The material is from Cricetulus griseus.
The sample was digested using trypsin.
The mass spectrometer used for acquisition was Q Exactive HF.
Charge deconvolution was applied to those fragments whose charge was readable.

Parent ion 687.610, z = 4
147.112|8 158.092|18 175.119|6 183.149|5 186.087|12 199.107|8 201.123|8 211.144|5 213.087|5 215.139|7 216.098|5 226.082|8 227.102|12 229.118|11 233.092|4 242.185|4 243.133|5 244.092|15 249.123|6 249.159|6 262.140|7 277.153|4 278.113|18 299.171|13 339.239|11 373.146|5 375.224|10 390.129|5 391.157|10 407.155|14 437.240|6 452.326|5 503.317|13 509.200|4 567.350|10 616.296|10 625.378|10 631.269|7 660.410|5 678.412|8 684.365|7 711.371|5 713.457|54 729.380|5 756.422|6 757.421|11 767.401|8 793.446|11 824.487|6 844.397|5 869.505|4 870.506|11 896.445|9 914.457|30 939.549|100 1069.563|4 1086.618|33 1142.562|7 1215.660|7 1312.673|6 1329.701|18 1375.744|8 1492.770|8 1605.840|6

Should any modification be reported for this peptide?
No, none.

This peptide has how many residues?
Number of residues: 23.

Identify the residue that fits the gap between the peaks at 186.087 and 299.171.
The peaks are 113.084 apart, matching leucine or isoleucine (L/I) with residue mass 113.084.

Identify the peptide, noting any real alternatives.
- NALKQETEVELYNEFPEPIKLDK (prob. 0.99)

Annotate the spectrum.
- y8, 939.549
- y6, 713.457
- y9, 1086.618
- b8, 914.457
- YN internal, 278.113
- y11, 1329.701
- a2, 158.092
- NE internal, 244.092
- YNE internal, 407.155
- y4, 503.317
- b3, 299.171
- b2, 186.087
- PE internal, 227.102
- EV internal, 229.118
- PIK internal, 339.239
- PIKLD internal, 567.350
- y3, 375.224
- b8-H2O, 896.445
- y12, 1492.770
- NE-H2O internal, 226.082
- b7-H2O, 767.401
- y1, 147.112
- EV-CO internal, 201.123
- PE-CO internal, 199.107
- PEPIKL internal, 678.412
- b6, 684.365
- b10, 1142.562
- y2, 262.140
- EL-CO internal, 215.139
- y10, 1215.660
- y11-NH3, 1312.673
- LY-CO internal, 249.159
- y7-H2O, 824.487
- PEPI internal, 437.240
- y13, 1605.840
- EL internal, 243.133
- PI-CO internal, 183.149
- PIKL internal, 452.326
- PI internal, 211.144
- NE-CO internal, 216.098
- LK internal, 242.185
- LY internal, 277.153

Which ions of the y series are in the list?
y1, y2, y3, y4, y6, y8, y9, y10, y11, y12 and y13.